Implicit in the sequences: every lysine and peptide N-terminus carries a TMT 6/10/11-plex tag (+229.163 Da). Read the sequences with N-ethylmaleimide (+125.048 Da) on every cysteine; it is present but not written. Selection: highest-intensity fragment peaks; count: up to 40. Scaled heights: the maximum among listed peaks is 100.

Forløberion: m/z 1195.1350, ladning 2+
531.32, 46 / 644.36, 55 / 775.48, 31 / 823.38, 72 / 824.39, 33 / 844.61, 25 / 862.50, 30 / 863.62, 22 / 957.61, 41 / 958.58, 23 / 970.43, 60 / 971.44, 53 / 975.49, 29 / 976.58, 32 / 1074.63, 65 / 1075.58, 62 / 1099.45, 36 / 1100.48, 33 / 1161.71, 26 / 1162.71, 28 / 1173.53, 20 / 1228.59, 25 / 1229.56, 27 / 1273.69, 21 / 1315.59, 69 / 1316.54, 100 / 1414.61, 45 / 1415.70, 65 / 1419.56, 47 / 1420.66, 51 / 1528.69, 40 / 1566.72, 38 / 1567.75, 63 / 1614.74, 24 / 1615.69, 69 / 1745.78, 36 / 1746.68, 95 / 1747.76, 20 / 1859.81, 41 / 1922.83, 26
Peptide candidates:
* TSLIMSLVSEEFPEEVPPR (99%)
PTMs: only the fixed ones | Molecular formula: C104[13C]4H174N23[15N]O34S | Calculated monoisotopic mass: 2388.2450 Da | Precursor mass error: +4.4 ppm | Matched intensity: 53% | Bonds covered: 10 of 18 | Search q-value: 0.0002 | Source protein: Mitochondrial Rho GTPase 1 (Rhot1, Q8BG51) | Position in protein: 31-49 | Measured neutral mass: 2388.255 Da
Labelled peaks:
y_7	823.38
y_8	970.43
y_9	1099.45
y_10	1228.59
y_11	1315.59
y_12	1414.61
y_14	1614.74
y_15	1745.78
b_3	531.32
b_4	644.36
b_5	775.48
b_6	862.50
b_7	975.49
b_8	1074.63
b_9	1161.71
b_11	1419.56
b_12	1566.72
b_6-H2O	844.61
b_7-H2O	957.61
y_7 isotope	824.39
b_7-H2O isotope	958.58
b_11 isotope	1420.66

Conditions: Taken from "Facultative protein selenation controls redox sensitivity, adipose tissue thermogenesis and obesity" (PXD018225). The sample derives from Mus musculus. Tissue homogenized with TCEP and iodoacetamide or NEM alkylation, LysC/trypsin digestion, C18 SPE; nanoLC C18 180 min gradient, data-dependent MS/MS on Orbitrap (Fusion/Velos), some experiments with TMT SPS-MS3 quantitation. The enzyme used for digestion was trypsin. MS/MS on LTQ Orbitrap Velos, fragmentation by CID. Fragment masses are of low resolution, good to about 0.5 m/z.